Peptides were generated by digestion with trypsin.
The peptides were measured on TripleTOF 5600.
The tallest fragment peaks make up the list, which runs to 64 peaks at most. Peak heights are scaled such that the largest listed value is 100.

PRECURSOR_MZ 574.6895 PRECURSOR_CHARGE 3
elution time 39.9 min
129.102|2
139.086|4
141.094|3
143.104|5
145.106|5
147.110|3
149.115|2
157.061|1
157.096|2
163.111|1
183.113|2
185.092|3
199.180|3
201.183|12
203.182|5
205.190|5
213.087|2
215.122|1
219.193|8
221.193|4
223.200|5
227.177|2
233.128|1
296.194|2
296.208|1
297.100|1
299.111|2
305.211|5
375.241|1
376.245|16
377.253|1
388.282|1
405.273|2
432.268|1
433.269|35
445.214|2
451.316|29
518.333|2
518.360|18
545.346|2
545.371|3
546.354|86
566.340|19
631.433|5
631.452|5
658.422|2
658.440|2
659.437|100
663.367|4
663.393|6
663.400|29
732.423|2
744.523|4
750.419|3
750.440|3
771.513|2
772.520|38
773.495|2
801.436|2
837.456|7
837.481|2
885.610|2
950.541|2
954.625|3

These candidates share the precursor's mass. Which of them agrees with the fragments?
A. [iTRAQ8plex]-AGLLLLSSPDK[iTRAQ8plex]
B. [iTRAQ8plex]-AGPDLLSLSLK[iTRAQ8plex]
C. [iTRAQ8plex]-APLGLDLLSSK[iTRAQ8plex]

Candidate A. Number of matched b and y ions: 11 for A, 3 for B and 2 for C.

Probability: 0.99
Peak identities: internal-SP-CO 157.096, internal-SP 185.092, internal-LL-CO 199.180, internal-PD 213.087, internal-LL 227.177, cleaved tag 305.211, b1 376.245, a2 405.273, b2 433.269, y1 451.316, a3 518.360, b3 546.354, y2 566.340, b4 659.437, y3 663.400, y4-H2O 732.423, a5 744.523, b5 772.520, y5 837.456, b6 885.610, y6 950.541, b7-H2O 954.625